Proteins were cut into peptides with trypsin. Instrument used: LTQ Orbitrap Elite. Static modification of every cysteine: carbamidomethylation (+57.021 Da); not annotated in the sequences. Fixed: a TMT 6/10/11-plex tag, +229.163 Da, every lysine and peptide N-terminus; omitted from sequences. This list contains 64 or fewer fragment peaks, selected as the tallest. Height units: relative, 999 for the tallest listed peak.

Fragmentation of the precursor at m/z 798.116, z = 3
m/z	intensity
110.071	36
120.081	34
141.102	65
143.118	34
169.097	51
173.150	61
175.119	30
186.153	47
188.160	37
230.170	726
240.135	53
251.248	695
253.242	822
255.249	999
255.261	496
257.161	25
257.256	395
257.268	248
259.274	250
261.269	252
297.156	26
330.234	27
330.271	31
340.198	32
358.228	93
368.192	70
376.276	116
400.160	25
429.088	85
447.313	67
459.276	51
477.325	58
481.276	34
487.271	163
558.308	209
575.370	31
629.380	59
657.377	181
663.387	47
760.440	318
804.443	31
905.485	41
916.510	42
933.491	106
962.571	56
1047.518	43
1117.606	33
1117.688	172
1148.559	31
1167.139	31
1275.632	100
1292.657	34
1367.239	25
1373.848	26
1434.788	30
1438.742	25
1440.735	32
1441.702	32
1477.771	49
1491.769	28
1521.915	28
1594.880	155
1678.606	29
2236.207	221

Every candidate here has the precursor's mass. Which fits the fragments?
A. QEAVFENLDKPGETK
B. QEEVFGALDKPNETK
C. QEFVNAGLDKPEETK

Choice A (QEAVFENLDKPGETK). Matching b and y ions: 12 for A, 4 for B and 4 for C.

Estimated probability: 0.99
Peak identities:
376.276	y1
477.325	y2
663.387	y4
760.440	y5
1117.688	y6
358.228	b1
487.271	b2
558.308	b3
657.377	b4
804.443	b5
933.491	b6
1275.632	b9
330.234	a1
459.276	a2
629.380	a4
120.081	imm. F
230.170	intact tag